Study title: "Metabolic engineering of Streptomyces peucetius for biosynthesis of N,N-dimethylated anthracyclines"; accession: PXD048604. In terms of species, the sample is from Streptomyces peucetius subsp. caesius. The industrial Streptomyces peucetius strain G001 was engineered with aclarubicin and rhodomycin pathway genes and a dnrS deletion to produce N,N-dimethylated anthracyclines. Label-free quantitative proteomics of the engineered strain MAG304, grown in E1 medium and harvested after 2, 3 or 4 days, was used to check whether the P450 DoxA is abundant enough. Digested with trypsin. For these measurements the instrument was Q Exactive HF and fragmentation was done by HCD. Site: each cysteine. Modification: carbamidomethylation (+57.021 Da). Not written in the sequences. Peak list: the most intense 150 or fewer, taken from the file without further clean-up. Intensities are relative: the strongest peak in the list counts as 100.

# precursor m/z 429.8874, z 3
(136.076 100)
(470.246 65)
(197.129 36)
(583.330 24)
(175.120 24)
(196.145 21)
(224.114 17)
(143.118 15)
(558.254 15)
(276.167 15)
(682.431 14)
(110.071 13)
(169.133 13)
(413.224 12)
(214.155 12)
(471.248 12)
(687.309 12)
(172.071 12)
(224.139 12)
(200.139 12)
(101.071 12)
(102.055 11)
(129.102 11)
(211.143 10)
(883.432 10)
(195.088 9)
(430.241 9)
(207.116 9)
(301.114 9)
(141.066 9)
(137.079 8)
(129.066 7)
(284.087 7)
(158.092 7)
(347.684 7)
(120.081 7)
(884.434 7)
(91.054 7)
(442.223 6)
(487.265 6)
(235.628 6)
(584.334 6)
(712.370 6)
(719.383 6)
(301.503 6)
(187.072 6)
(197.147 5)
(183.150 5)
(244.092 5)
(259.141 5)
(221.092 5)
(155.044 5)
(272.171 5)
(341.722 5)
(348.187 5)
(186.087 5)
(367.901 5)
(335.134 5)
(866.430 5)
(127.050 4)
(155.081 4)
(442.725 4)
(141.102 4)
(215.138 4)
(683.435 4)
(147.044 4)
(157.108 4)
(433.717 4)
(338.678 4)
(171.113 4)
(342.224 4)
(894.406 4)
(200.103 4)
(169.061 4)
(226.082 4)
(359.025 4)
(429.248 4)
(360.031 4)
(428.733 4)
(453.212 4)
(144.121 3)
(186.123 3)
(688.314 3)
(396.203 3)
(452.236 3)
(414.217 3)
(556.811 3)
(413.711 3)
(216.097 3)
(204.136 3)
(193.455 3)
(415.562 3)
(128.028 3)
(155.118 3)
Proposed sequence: QLYGNELGHTR
Probability: 99%
PTMs: none; Error: +2.8 ppm; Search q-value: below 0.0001
Peak labels:
175.120,y1 +R
276.167,y2 +T
413.224,y3 +H
207.116,y3(2+)
470.246,y4 +G
235.628,y4(2+)
583.330,y5 +L
712.370,y6 +E
413.711,y7(2+) +N
883.432,y8 +G
442.223,y8(2+)
157.108,y1-H2O
158.092,y1-NH3
259.141,y2-NH3
396.203,y3-NH3
452.236,y4-H2O
453.212,y4-NH3
347.684,y6-H2O(2+)
224.139,b2-H2O
687.309,b6-H2O
101.071,a1
214.155,a2
143.118,int. LG-CO
171.113,int. LG
172.071,int. GN
195.088,int. GH
216.097,int. NE-CO
221.092,int. YG
226.082,int. NE-H2O
244.092,int. NE
301.114,int. GNE
335.134,int. YGN
102.055,E immonium
110.071,H immonium
136.076,Y immonium
137.079,Y immonium 13C
144.121,int. LG-CO 13C
348.187,y6-H2O(2+) 13C
414.217,y7(2+) 13C
442.725,y8(2+) 13C
471.248,y4 13C
584.334,y5 13C
688.314,b6-H2O 13C
884.434,y8 13C